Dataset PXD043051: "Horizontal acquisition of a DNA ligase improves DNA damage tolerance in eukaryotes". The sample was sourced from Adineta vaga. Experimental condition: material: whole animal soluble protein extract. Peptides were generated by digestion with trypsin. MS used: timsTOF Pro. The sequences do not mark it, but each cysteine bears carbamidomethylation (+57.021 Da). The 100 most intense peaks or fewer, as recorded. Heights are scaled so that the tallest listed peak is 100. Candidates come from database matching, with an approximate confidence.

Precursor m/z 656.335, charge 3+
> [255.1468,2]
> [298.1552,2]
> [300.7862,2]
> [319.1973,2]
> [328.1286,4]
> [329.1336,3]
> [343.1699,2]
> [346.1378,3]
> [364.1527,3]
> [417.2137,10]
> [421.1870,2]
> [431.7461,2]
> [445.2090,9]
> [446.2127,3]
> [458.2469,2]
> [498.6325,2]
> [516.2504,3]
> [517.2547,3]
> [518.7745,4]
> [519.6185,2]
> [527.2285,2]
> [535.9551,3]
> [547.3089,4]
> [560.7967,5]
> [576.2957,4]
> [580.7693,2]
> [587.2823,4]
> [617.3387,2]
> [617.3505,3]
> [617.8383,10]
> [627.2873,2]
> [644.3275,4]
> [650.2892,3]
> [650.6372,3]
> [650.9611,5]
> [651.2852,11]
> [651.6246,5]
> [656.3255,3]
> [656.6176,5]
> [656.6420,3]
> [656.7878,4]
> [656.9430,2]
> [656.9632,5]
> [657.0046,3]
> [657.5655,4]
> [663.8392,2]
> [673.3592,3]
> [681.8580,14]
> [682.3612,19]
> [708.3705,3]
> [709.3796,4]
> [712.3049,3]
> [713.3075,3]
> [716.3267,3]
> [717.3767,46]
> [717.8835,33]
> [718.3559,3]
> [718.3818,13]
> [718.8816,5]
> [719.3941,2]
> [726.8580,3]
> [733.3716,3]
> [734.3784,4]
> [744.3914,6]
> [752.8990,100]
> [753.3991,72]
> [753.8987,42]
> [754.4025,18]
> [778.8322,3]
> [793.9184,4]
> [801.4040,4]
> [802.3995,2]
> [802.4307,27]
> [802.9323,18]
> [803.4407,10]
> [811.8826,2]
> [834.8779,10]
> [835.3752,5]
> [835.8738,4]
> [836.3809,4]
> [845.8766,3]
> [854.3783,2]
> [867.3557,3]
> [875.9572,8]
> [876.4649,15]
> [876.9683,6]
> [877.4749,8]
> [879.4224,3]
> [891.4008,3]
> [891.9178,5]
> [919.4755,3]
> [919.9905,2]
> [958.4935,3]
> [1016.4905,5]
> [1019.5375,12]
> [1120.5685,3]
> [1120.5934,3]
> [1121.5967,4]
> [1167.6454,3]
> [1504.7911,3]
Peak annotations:
319.1973 y3
547.3089 y5
1019.5375 y10
1120.5934 y11
560.7967 y11++
617.3387 y12++
681.8580 y13++
717.3767 y14++
1504.7911 y15
752.8990 y15++
802.4307 y16++
875.9572 y17++
919.4755 y18++
364.1527 b3
1120.5685 b11
644.3275 y6-H2O
708.3705 y14-H2O++
744.3914 y15-NH3++
793.9184 y16-NH3++
346.1378 b3-H2O
445.2090 b4-H2O
516.2504 b5-H2O
587.2823 b6-H2O
716.3267 b7-H2O
446.2127 b4-H2O iso1
682.3612 y13++ iso1
717.8835 y14++ iso1
718.3818 y14++ iso2
718.8816 y14++ iso3
753.3991 y15++ iso1
753.8987 y15++ iso2
754.4025 y15++ iso3
802.9323 y16++ iso1
803.4407 y16++ iso2
876.4649 y17++ iso1
876.9683 y17++ iso2
877.4749 y17++ iso3
Top hit: ESFVAAEITATKGDEVTAK (secure, 99%)
PTMs: none
Bonds covered: 12 of 18
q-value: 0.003